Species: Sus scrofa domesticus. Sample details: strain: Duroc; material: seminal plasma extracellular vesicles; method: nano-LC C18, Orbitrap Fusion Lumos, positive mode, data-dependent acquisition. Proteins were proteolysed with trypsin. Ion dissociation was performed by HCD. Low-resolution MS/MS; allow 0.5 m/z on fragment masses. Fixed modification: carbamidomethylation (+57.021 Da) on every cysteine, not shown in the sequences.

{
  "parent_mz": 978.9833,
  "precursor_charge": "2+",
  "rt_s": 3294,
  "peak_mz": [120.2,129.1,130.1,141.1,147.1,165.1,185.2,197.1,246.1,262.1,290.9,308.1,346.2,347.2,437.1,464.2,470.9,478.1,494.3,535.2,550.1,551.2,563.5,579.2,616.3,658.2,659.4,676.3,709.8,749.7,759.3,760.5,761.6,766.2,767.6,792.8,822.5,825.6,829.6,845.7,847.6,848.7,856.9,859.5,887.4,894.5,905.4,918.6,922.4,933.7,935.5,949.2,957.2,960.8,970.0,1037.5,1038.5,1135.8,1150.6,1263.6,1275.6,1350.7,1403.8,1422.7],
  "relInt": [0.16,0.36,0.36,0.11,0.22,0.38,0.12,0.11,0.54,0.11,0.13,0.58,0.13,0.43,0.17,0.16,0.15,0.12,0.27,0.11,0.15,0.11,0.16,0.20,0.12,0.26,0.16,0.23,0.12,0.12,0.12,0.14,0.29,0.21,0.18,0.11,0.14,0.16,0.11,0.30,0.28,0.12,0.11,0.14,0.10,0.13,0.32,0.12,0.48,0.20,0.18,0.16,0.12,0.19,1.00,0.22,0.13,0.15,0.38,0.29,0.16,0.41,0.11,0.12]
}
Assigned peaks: prec-H2O++ 970.0, b2 308.1, y2 246.1, y9 922.4, y3 347.2, y13 1350.7, y11 1150.6, y1-H2O 129.1, y17++ 905.4, y12 1263.6, b4 494.3, b6-H2O or y13++ 676.3, y10 1037.5, y1 147.1, a5 579.2, b3 437.1, y16++ 825.6, y10 isotope 1038.5, b13 1422.7, y4 478.1, y5 535.2
Assignment: FCEGLSILN[Deamidated]RGSSGMTVK
Confidence: near certain
Next best: none in contention
Formula: C82H137N23O28S2
Calculated monoisotopic mass: 1955.9445 Da
Error: +3.9 ppm
Cleavages seen: 14 of 17
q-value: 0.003
Stretches of unproven order: R10-S13